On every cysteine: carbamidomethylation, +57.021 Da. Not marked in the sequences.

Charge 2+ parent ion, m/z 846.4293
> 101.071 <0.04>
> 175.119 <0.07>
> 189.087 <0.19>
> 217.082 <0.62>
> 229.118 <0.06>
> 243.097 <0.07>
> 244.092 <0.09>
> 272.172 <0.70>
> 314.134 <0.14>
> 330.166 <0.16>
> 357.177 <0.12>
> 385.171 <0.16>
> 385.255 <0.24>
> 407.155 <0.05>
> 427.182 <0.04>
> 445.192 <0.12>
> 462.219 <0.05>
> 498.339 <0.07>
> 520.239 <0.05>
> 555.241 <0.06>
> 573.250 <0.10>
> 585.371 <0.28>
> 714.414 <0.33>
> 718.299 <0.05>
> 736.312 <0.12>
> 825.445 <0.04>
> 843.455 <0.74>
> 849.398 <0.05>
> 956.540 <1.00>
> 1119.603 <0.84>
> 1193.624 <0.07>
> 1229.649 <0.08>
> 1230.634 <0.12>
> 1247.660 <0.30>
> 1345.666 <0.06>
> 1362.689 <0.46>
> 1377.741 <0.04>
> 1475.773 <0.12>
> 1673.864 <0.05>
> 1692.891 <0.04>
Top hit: SELDQYLEESLLPR
Confidence: 99%
Elemental formula: C74H118N18O27
Theoretical neutral mass: 1690.8414 Da
Share of listed intensity explained: 92%
Precursor neutral mass: 1690.844 Da
Order not shown by the fragments: S1-E2
Matched peaks:
956.540  y8
1119.603  y9
843.455  y7
272.172  y2
217.082  b2
1362.689  y11
714.414  y6
1247.660  y10
585.371  y5
385.255  y3
189.087  a2
330.166  b3
736.312  b6
357.177  internal LDQ
1475.773  y12
445.192  b4
1230.634  y10-17
573.250  b5
244.092  internal DQ
1229.649  y10-18
498.339  y4
175.119  y1
555.241  b5-18
1345.666  y11-17
229.118  internal LD
718.299  b6-18
520.239  internal LDQY
407.155  internal DQY
849.398  b7
427.182  b4-18
825.445  y7-18
101.071  imm(Q)

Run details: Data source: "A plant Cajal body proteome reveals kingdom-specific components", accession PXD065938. Species: Nicotiana benthamiana. Sample details: material: leaf nuclear fractions and isolated Cajal bodies; extract: fluorescence-activated sorted nuclei and particles, crosslink reversed; method: label-free, Orbitrap Exploris 480, top20 HCD; pooled peak list. Enzyme used for proteolysis: trypsin. Fragment peaks have been charge-reduced to 1+ wherever their charge could be determined.